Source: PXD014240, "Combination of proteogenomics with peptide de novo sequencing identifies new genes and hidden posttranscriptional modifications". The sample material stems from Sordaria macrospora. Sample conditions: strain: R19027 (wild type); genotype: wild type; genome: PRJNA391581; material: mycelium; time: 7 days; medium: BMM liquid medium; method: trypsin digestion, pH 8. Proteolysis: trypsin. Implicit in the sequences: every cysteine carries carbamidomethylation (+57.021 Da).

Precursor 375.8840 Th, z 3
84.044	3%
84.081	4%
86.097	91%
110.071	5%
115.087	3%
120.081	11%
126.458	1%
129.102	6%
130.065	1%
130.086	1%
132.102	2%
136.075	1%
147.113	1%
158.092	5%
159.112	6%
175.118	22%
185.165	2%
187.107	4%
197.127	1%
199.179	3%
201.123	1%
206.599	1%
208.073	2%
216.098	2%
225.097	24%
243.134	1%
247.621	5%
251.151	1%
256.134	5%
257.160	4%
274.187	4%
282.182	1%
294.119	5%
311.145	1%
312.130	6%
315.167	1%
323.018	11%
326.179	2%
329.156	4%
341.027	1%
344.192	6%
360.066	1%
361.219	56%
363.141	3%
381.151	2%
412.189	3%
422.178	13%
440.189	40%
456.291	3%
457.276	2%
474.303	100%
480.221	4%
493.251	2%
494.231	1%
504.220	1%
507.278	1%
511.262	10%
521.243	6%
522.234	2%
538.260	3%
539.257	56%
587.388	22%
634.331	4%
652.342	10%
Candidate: SHSQVLISVR
Assignment confidence: confident
Modifications: none; Elemental formula: C48H84N16O15; Precursor mass error: -0.0 ppm; Backbone bonds with an ion: 8 of 9; Source protein: Small nuclear ribonucleoprotein Sm D2 (SMACR_02625, A0A8S9A040); Position in protein: 46-55; Protein's organism: Sordaria macrospora
Fragment matches:
Q-NH3 immonium	84.044
L/I immonium	86.097
H immonium	110.071
y(1)-NH3	158.092
int. SV-CO	159.112
y(1)	175.118
int. SV	187.107
int. IS	201.123
int. SQ	216.098
b(2)	225.097
y(2)-NH3	257.160
y(2)	274.187
b(3)-H2O	294.119
b(3)	312.130
int. SQV	315.167
y(3)-NH3	344.192
y(3)	361.219
b(4)-H2O	422.178
b(4)	440.189
y(4)-H2O	456.291
y(4)-NH3	457.276
y(4)	474.303
a(5)	511.262
b(5)-H2O	521.243
b(5)-NH3	522.234
b(5)	539.257
y(5)	587.388
b(6)-H2O	634.331
b(6)	652.342